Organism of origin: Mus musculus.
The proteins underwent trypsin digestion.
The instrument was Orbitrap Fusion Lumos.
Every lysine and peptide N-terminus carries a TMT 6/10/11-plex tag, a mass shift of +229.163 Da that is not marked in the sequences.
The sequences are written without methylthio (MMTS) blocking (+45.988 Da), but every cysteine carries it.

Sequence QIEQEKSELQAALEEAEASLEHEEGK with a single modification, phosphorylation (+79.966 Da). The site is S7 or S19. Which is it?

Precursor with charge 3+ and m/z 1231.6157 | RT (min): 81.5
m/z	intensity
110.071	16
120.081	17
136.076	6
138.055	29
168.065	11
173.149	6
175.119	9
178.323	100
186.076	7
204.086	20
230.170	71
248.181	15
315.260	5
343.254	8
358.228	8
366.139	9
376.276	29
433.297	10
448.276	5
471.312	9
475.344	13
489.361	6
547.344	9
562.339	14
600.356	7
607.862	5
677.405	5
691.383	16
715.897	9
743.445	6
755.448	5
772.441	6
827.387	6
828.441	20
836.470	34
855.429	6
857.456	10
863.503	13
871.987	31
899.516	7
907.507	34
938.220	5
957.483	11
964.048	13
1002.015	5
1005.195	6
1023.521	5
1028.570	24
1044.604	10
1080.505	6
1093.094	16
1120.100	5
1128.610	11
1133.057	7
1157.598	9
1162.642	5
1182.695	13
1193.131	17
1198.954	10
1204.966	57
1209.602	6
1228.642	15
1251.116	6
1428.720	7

QIEQEKSELQAALEEAEAS(ph)LEHEEGK, modified at S19. ion(s): b10^2 at 836.470, b11^2 at 871.987 and b12^2 at 907.507 | fits: S19 | does not fit: S7.

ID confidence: probable
Assigned peaks:
  110.07 Imm-H
  230.17 tag ion
  358.23 b1
  376.28 y1
  433.30 y2
  471.31 b2
  562.34 y3
  600.36 b3
  607.86 b6^2
  691.38 y4
  715.90 b8^2
  772.44 b9^2
  828.44 y5
  836.47 b10^2
  857.46 b5
  871.99 b11^2
  907.51 b12^2
  957.48 y6
  964.05 b13^2
  1028.57 b14^2
  1093.09 b15^2
  1120.10 b16-NH3^2
  1128.61 b16^2
  1193.13 b17^2
  1198.95 p-H3PO4^3
  1228.64 b18^2